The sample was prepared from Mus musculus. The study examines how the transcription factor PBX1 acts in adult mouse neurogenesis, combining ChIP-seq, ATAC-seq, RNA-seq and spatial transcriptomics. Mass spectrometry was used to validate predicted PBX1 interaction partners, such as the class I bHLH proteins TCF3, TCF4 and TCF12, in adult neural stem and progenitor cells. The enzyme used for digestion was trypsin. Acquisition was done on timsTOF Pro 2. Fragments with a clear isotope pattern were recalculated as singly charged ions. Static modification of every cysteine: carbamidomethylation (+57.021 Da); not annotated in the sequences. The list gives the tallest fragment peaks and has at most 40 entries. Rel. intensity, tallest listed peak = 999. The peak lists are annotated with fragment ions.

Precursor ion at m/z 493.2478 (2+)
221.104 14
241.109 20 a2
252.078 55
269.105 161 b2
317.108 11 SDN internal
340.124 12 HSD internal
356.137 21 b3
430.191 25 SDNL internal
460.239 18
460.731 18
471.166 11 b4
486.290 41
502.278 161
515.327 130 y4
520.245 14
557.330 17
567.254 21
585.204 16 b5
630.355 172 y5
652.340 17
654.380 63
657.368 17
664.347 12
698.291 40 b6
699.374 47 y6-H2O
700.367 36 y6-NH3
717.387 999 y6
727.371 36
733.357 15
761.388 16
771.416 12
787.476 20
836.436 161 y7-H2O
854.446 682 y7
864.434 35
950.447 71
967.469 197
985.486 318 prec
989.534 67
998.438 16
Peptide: MHSDNLLR, very strong, 99%
PTMs: none
Molecular formula: C40H68N14O13S
Theoretical neutral mass: 984.4811 Da
Mass error: -0.1 ppm
Bond coverage: 6 of 7
Organism: Mus musculus
Observed mass: 984.481 Da
Stretches of unproven order: L7-R8